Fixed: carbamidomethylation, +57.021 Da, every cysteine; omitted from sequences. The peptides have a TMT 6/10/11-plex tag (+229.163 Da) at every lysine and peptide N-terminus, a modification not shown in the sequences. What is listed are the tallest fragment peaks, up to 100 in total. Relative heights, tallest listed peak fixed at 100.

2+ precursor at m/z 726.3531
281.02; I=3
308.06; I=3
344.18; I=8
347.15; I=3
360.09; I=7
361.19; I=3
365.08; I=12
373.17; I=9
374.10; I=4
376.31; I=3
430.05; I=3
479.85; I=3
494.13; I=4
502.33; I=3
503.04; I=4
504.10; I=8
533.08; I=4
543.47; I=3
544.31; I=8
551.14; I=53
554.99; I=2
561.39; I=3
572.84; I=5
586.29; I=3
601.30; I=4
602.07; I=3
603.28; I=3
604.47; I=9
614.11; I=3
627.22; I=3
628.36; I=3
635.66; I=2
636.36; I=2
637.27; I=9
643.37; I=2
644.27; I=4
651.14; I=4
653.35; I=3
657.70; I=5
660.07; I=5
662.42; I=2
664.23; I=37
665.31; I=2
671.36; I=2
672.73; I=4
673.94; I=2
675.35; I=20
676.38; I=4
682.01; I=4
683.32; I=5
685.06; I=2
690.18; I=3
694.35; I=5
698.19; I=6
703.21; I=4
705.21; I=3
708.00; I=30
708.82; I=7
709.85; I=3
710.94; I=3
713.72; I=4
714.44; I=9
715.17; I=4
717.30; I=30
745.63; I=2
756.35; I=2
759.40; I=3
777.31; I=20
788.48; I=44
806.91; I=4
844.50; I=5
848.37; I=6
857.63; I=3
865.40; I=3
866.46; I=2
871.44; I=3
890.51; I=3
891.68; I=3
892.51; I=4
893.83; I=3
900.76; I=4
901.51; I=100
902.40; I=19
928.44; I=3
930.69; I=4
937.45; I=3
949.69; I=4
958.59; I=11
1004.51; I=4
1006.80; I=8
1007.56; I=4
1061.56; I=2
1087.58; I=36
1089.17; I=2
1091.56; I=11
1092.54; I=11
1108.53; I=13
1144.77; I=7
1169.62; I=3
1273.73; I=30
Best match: NPYALLGEGEC
Confidence in the match: almost certain
Other contenders: -
Calculated monoisotopic mass: 1450.6965 Da; Precursor mass error: -3.4 ppm; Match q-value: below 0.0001; Protein match: Guanine nucleotide-binding protein-like 1 (Gnl1, Q6MG06); Protein positions: 597-607; Organism: Rattus norvegicus
Interpreted peaks: 308.06: y2, 344.18: b1, 365.08: y3, 494.13: y4, 551.14: y5, 586.29: b3-H2O, 604.47: b3, 664.23: y6, 665.31: y6 iso1, 675.35: b4, 676.38: b4 iso1, 717.30: p-H2O 2+, 759.40: y7-H2O, 777.31: y7, 788.48: b5, 848.37: y8, 901.51: b6, 902.40: b6 iso1, 958.59: b7, 1087.58: b8, 1108.53: y10, 1273.73: b10

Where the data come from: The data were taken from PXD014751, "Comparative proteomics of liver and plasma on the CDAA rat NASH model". The sample was prepared from Rattus norvegicus. Sample conditions: strain: Han Wistar (RjHan:WI); time: 12 weeks on diet; diet: CDAA and CSAA animals mixed in one TMT plex. Cleaved with trypsin. The measurements used Orbitrap Fusion Lumos as the mass spectrometer and CID for fragmentation. The fragment scans are low resolution (about ±0.5 m/z).